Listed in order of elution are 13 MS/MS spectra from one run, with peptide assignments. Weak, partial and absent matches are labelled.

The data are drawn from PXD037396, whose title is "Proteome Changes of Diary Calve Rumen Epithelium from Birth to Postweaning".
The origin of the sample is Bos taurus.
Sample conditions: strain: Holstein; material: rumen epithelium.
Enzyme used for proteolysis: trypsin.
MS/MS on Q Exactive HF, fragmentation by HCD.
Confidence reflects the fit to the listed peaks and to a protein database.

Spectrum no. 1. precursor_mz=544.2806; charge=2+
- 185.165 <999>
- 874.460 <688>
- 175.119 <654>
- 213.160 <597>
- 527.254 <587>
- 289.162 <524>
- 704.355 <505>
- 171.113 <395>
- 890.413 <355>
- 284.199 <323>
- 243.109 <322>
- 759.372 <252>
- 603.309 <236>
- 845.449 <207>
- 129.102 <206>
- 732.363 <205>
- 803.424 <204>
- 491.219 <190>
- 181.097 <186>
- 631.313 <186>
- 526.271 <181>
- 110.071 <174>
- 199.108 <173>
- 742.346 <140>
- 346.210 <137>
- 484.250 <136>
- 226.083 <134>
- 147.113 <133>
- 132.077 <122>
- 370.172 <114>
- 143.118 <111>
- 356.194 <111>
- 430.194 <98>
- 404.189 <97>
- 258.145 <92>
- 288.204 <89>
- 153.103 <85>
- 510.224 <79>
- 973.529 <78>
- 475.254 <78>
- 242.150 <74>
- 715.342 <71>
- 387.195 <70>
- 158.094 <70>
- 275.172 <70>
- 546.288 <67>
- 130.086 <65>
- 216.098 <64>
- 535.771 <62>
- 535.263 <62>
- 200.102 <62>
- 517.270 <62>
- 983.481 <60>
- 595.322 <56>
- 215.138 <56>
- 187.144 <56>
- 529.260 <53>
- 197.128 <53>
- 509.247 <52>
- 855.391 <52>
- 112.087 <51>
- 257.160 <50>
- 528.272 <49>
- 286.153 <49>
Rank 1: NQLQISN(+0.98)NR (very likely, 90%); NQLQISNN(+0.98)R (long shot, 5%)
Source protein: Desmoplakin (DSP, E1BKT9)
Measured neutral mass: 1086.547 Da
Fragment annotation (top candidate):
175.119,y1
289.162,y2
404.189,y3
491.219,y4
732.363,y6
845.449,y7
243.109,b2
356.194,b3
484.250,b4
158.094,y1-17
715.342,y6-17
226.083,b2-17
430.194,internal-ISN(+0.98)N
112.087,imm. R-17

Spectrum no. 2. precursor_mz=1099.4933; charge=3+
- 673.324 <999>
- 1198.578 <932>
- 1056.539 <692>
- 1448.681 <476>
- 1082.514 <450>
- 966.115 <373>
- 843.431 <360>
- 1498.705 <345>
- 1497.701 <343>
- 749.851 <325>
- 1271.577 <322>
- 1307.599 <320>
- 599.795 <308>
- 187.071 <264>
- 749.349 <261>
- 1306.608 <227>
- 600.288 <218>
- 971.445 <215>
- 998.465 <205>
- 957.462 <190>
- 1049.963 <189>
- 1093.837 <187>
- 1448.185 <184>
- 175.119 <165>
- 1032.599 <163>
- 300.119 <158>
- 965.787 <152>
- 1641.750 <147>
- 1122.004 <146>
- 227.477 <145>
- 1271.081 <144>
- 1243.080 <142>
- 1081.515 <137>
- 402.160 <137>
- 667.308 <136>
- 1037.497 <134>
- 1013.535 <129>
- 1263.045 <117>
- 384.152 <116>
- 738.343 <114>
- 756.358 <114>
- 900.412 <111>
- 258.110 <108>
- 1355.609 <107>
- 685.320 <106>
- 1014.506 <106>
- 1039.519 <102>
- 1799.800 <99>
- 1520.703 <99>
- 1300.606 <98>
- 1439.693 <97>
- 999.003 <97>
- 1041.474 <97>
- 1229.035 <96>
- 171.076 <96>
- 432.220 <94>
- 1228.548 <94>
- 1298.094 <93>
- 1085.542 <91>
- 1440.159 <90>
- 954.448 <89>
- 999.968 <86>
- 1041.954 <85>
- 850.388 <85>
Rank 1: GEAGSP(+15.99)GIAGP(+15.99)KGEDGKDGSP(+15.99)GEP(+15.99)GANGLP(+15.99)GAAGER (toss-up, 40%)
Measured neutral mass: 3295.458 Da
Fragment annotation:
175.119,y1
432.220,y4
673.324,y7
843.431,y9
957.462,y10
1085.542,y12
1198.578,y13
599.795,y13^2+
1497.701,y16
749.349,y16^2+
1641.750,y18
971.445,y21^2+
1122.004,y24^2+
1271.081,y27^2+
1306.608,y28^2+
1448.185,y31^2+
187.071,b2
258.110,b3
402.160,b5
685.320,b8
756.358,b9
1355.609,b15
1799.800,b20
900.412,b20^2+
1049.963,b23^2+
1298.094,y28-17^2+
384.152,b5-18
667.308,b8-18
738.343,b9-18
1037.497,b12-17
1093.837,p-17^3+
171.076,internal-P(+15.99)G
300.119,internal-P(+15.99)GE
749.851,y16^2+ isotope
1271.577,y27^2+ isotope
1448.681,y31^2+ isotope
1498.705,y16 isotope

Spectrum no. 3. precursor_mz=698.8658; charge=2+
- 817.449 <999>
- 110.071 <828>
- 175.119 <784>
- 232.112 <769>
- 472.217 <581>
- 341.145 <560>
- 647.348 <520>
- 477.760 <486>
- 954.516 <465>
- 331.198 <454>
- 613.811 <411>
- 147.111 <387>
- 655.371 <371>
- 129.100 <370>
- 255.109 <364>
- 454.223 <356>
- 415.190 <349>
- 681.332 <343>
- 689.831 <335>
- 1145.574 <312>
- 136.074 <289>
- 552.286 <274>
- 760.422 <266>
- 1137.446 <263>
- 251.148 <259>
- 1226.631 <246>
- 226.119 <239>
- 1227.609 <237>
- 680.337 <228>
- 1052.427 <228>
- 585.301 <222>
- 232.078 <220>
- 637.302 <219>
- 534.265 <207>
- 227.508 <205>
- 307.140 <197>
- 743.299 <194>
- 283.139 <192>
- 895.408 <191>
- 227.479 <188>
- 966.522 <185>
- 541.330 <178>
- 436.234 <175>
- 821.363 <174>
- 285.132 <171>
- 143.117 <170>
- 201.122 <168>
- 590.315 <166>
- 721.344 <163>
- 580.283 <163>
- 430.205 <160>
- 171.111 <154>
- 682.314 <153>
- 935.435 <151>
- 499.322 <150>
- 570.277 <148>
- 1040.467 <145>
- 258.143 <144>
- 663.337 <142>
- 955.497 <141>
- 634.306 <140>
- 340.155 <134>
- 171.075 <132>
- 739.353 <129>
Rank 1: AVGGSAHGIGGTLGSR (near certain, 99%)
Source protein: Desmocollin-2 (DSC2, P33545)
Measured neutral mass: 1395.717 Da
Peptide ends: one end was not made by the enzyme
Fragment annotation:
175.119,y1
590.315,y6
647.348,y7
760.422,y8
817.449,y9
954.516,y10
477.760,y10^2+
585.301,y13^2+
1226.631,y14
613.811,y14^2+
663.337,y15^2+
171.111,b2
580.283,b7
637.302,b8
143.117,a2
552.286,a7
258.143,internal-LGS
110.071,imm. H

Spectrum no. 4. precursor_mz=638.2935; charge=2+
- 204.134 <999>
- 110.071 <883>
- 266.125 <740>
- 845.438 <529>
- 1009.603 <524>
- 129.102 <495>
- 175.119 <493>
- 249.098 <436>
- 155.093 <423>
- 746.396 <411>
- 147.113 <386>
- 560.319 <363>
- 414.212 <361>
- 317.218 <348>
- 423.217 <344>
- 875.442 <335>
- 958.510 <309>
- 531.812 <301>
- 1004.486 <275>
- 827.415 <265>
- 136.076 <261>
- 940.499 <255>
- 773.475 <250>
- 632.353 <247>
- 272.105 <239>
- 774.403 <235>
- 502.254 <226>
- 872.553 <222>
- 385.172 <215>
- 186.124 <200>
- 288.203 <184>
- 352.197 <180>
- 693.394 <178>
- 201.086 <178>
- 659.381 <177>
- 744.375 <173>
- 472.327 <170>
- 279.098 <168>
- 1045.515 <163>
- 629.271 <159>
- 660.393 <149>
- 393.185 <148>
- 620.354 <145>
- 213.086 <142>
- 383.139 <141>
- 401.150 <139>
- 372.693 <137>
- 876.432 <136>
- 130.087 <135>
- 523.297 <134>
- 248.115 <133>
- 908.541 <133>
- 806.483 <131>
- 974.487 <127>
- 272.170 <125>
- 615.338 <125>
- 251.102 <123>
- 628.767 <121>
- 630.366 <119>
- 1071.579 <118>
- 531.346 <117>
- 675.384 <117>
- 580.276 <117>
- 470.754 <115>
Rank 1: C(+39.99)KEENC(+57.02)AILR (likely, 75%)
Measured neutral mass: 1274.572 Da
Fragment annotation:
175.119,y1
288.203,y2
472.327,y4
632.353,y5
746.396,y6
875.442,y7
1004.486,y8
272.105,b2
401.150,b3
615.338,y5-17
383.139,b3-18

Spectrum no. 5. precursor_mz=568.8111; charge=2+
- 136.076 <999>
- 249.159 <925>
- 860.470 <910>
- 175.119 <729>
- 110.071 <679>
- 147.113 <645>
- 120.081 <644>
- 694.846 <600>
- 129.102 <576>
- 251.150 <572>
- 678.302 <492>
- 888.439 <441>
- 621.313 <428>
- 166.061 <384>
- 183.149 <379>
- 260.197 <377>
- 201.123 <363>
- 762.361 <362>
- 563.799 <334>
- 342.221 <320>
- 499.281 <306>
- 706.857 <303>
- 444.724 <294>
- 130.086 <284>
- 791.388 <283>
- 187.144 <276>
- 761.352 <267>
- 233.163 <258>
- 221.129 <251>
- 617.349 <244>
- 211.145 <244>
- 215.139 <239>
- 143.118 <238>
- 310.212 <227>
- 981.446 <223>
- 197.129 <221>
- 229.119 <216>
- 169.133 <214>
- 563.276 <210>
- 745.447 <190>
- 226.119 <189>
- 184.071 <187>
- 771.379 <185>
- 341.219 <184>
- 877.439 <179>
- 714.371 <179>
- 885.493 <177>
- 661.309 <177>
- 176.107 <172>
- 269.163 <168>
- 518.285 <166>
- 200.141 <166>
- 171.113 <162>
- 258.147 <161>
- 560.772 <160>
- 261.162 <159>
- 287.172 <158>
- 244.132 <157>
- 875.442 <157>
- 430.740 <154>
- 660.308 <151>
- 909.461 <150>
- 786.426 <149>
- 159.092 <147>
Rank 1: YIDKVEELK (near certain, 99%)
Source protein: Acyl-CoA-binding protein (DBI, P07107)
Measured neutral mass: 1135.608 Da
Peptide ends: one end was not made by the enzyme
Fragment annotation:
147.113,y1
260.197,y2
518.285,y4
617.349,y5
745.447,y6
860.470,y7
430.740,y7^2+
877.439,b7
129.102,y1-18
130.086,y1-17
249.159,a2
136.076,imm. Y

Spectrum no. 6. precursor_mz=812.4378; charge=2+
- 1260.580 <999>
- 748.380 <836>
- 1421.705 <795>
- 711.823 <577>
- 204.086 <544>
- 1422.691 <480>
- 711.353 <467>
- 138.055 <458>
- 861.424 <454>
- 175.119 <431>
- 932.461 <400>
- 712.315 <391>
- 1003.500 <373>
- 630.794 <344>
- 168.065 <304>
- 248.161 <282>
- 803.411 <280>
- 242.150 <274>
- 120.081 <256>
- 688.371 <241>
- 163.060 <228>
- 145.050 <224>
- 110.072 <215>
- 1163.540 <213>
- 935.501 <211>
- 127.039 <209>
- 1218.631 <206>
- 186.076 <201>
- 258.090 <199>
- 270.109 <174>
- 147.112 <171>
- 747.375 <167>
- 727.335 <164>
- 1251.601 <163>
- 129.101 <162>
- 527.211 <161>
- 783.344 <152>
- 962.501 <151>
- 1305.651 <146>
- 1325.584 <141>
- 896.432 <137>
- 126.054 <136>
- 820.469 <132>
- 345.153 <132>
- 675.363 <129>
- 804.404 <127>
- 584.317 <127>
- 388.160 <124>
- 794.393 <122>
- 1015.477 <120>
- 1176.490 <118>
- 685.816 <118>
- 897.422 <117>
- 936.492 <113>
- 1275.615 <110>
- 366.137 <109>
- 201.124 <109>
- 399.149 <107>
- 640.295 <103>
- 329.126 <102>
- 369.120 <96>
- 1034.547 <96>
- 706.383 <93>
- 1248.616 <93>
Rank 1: IQIPRPDDASNQIR selected as M+1 (likely, 75%)
Measured neutral mass: 1622.861 Da (M+1 peak)
Fragment annotation:
175.119,y1
688.371,y6
803.411,y7
1015.477,y9
242.150,b2
820.469,b7
935.501,b8
1251.601,y11-17

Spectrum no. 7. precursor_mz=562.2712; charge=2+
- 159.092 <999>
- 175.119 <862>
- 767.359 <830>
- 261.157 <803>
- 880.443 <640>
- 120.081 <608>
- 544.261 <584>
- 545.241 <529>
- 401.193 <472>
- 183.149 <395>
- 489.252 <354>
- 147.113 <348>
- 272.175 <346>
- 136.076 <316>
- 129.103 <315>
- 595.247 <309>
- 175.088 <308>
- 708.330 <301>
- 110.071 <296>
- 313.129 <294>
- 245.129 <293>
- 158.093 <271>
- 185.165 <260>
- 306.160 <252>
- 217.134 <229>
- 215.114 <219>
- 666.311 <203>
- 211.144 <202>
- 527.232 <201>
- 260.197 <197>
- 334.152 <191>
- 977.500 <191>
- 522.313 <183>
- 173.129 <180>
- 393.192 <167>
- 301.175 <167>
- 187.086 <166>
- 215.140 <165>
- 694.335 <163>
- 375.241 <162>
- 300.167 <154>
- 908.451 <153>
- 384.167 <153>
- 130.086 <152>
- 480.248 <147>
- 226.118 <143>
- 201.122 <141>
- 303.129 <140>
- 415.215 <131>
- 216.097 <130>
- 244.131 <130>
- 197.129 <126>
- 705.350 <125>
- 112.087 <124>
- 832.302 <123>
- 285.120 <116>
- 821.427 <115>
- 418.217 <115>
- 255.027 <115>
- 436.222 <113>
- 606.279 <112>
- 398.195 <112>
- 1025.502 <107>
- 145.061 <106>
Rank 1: SGASLLSN(+0.98)MSR (near certain, 98%)
Source protein: Plakophilin-1 (PKP1, Q28161)
Measured neutral mass: 1122.528 Da
Fragment annotation:
175.119,y1
393.192,y3
595.247,y5
708.330,y6
821.427,y7
908.451,y8
145.061,b2
216.097,b3
303.129,b4
158.093,y1-17
245.129,y2-17
285.120,b4-18
112.087,imm. R-17

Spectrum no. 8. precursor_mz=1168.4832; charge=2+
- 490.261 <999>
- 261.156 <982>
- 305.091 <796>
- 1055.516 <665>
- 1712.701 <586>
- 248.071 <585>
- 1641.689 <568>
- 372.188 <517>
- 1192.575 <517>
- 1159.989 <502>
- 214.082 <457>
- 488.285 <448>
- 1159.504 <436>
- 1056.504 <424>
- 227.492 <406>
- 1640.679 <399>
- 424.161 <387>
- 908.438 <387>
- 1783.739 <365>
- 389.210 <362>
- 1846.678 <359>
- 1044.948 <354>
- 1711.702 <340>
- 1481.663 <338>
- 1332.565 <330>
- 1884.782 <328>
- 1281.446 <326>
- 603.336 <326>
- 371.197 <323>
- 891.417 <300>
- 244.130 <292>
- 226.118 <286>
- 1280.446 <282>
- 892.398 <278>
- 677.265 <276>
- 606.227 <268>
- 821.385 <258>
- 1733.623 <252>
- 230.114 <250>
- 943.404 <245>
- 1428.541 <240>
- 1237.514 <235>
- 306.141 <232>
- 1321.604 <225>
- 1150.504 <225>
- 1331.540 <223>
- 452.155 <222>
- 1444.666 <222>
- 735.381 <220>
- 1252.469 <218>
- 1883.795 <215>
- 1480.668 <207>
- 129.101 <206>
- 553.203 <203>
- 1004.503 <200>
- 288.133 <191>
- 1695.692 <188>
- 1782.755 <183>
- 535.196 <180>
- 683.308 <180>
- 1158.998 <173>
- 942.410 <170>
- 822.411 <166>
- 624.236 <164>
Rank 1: SC(+57.02)GFTAAC(+57.02)C(+57.02)Q(+0.98)HFSSMLTQNK (near certain, 99%)
Source protein: Ribonuclease inhibitor (RNH1, A0AAA9SSX1)
Measured neutral mass: 2334.952 Da
Fragment annotation:
261.156,y2
389.210,y3
490.261,y4
603.336,y5
908.438,y8
1055.516,y9
1192.575,y10
1321.604,y11
1481.663,y12
1641.689,y13
1712.701,y14
1783.739,y15
892.398,y15^2+
1884.782,y16
1044.948,y18^2+
248.071,b2
305.091,b3
452.155,b4
553.203,b5
624.236,b6
1281.446,b11
1428.541,b12
1733.623,b15
1846.678,b16
129.101,y1-18
244.130,y2-17
372.188,y3-17
891.417,y8-17
1695.692,y14-17
535.196,b5-18
606.227,b6-18
677.265,b7-18
424.161,a4
1159.989,p-17^2+
230.114,internal-TQ

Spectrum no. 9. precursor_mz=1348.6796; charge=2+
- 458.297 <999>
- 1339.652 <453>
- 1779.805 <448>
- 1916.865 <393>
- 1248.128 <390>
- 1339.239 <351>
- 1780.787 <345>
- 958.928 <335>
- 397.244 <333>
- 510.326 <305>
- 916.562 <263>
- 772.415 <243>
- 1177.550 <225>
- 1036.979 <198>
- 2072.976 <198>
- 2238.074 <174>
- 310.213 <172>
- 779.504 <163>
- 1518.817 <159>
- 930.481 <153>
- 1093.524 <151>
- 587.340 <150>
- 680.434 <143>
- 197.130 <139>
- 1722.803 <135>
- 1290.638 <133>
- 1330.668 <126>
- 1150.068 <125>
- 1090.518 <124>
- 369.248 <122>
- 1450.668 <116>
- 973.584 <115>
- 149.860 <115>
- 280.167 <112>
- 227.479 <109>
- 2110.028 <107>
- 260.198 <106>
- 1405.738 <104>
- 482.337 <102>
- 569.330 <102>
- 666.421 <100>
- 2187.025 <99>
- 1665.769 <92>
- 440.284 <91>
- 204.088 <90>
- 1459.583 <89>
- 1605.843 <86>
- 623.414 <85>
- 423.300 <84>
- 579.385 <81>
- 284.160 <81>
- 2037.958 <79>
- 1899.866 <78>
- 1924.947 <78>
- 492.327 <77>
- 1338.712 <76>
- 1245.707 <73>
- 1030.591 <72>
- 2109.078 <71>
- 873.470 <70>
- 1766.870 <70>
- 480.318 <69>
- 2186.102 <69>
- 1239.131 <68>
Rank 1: LSPVILGVHGGSQC(+57.02)LSC(+57.02)GTGQEPTLK selected as M+1 (near certain, 99%)
Source protein: Interleukin-1 (IL1F5, Q0VC52)
Measured neutral mass: 2695.345 Da (M+1 peak)
Fragment annotation:
260.198,y2
458.297,y4
587.340,y5
772.415,y7
873.470,y8
930.481,y9
1090.518,y10
1177.550,y11
1290.638,y12
1450.668,y13
1665.769,y15
1722.803,y16
1779.805,y17
1916.865,y18
958.928,y18^2+
2072.976,y20
1036.979,y20^2+
1093.524,y21^2+
1150.068,y22^2+
1248.128,y24^2+
397.244,b4
510.326,b5
623.414,b6
680.434,b7
779.504,b8
916.562,b9
973.584,b10
1030.591,b11
1245.707,b13
1405.738,b14
1518.817,b15
1605.843,b16
2238.074,b22
440.284,y4-18
569.330,y5-18
1899.866,y18-17
1239.131,y24-18^2+
280.167,b3-18
492.327,b5-18
369.248,a4
482.337,a5
1339.652,p-17^2+
197.130,internal-PV
284.160,internal-SPV
310.213,internal-PVI
423.300,internal-PVIL
480.318,internal-PVILG
579.385,internal-PVILGV

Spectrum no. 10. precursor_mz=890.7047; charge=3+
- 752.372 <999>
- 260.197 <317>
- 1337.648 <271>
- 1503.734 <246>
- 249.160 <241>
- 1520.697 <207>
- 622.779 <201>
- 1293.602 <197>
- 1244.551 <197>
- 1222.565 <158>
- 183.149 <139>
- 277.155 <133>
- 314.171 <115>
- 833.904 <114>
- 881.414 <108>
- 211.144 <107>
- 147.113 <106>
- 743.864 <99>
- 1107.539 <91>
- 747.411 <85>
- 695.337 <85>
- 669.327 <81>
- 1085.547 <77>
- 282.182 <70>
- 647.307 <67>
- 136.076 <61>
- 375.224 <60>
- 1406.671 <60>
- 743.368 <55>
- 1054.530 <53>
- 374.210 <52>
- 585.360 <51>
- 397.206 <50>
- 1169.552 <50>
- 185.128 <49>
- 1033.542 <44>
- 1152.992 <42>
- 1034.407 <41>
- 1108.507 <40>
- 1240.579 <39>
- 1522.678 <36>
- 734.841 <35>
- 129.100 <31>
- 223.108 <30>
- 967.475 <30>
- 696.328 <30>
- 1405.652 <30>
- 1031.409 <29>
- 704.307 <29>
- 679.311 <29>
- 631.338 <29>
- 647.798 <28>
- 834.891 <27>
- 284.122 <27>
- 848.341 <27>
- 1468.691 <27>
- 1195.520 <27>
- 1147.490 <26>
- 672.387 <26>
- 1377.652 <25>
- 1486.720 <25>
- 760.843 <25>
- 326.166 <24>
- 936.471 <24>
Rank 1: SYNPFDEDAEDEDARPAPWSDSR selected as M+1 (toss-up, 55%); SYN(+0.98)PFDEDAEDEDARPAPWSDSR (long shot, 5%)
Measured neutral mass: 2669.092 Da (M+1 peak)
Fragment annotation (top candidate):
1152.992,y20^2+
1240.579,y11-17
223.108,a2
136.076,imm. Y

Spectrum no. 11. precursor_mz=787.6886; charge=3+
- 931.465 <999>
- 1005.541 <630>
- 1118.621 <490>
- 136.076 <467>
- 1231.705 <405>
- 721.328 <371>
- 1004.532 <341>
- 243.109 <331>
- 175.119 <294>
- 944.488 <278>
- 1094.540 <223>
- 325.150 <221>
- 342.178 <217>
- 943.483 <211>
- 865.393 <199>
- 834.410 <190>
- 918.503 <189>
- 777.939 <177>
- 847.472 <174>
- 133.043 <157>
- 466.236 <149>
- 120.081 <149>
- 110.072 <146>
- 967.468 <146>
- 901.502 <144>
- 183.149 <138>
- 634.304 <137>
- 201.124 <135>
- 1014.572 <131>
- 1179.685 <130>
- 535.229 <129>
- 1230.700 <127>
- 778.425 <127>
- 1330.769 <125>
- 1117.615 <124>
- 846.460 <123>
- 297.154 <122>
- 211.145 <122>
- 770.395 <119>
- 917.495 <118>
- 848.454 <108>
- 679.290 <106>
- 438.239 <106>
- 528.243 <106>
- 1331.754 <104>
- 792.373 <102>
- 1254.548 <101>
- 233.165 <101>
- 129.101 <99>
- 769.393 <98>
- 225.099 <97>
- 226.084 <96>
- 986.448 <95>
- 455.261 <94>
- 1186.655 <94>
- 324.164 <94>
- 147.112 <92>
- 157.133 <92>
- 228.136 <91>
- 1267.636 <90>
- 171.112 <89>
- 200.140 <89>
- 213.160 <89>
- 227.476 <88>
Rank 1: IFSGC(+57.02)NIENAC(+57.02)YPLSVC(+57.02)AER selected as M+1 (very likely, 95%)
Source protein: Cytidine deaminase (CDA, A0AAA9TAP6)
Measured neutral mass: 2360.044 Da (M+1 peak)
Fragment annotation:
175.119,y1
535.229,y4
634.304,y5
721.328,y6
834.410,y7
931.465,y8
466.236,y8^2+
1094.540,y9
1254.548,y10
679.290,b6
792.373,b7
233.165,a2
120.081,imm. F
133.043,imm. C(cam)
136.076,imm. Y

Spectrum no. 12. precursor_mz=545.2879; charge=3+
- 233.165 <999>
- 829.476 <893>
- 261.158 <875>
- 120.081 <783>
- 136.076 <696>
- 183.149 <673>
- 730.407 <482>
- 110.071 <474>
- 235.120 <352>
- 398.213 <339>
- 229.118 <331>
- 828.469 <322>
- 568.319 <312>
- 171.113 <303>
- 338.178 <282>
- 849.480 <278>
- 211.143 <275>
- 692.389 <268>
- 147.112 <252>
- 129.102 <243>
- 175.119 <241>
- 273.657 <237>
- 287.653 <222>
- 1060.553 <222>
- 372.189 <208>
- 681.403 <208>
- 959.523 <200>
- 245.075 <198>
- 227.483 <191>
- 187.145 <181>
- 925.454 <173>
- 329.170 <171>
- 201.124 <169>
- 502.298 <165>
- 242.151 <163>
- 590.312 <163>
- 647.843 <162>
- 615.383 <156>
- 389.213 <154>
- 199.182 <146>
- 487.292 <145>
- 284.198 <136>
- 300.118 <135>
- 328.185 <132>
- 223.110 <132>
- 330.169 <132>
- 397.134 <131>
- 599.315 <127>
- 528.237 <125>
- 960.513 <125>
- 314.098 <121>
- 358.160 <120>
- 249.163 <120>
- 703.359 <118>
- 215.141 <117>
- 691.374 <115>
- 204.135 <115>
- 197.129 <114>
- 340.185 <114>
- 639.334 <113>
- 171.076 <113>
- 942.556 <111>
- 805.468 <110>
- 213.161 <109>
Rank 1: PIEPHTMFLGIHGGK (near certain, 99%)
Source protein: Interleukin-1 receptor antagonist protein (IL1RN, O77482)
Measured neutral mass: 1632.842 Da
Peptide ends: one end was not made by the enzyme
Fragment annotation:
147.112,y1
204.135,y2
261.158,y3
398.213,y4
568.319,y6
681.403,y7
828.469,y8
959.523,y9
1060.553,y10
599.315,y11^2+
647.843,y12^2+
211.143,b2
340.185,b3
287.653,b5^2+
338.178,b6^2+
129.102,y1-18
590.312,y11-18^2+
639.334,y12-17^2+
703.359,y13-18^2+
329.170,b6-18^2+
183.149,a2
171.113,internal-LG
235.120,internal-PH
284.198,internal-LGI
110.071,imm. H
120.081,imm. F

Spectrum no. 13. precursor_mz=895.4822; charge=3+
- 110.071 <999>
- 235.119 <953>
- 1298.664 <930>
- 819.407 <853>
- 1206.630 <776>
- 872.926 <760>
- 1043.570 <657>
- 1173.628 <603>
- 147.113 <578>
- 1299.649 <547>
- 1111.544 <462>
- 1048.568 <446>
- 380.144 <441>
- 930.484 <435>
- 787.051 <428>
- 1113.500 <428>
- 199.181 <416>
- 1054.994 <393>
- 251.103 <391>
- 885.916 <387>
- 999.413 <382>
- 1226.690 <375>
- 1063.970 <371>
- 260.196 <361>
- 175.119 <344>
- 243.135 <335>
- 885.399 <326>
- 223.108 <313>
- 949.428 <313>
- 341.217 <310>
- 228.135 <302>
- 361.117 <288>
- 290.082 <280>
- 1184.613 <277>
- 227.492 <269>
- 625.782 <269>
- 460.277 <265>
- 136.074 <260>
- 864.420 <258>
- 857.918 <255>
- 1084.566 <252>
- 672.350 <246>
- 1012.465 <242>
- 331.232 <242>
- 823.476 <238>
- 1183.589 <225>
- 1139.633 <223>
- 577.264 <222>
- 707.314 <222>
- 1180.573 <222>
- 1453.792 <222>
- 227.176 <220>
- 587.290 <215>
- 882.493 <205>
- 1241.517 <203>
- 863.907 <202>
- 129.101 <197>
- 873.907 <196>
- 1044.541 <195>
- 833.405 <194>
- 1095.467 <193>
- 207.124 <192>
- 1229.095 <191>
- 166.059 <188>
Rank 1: ILC(+57.02)EAPMESVVQVSGTVISRPPGQK selected as M+2 (likely, 75%)
Measured neutral mass: 2683.425 Da (M+2 peak)
Fragment annotation:
147.113,y1
1139.633,y11
1226.690,y12
1453.792,y14
1048.568,y20^2+
227.176,b2
587.290,b5
199.181,a2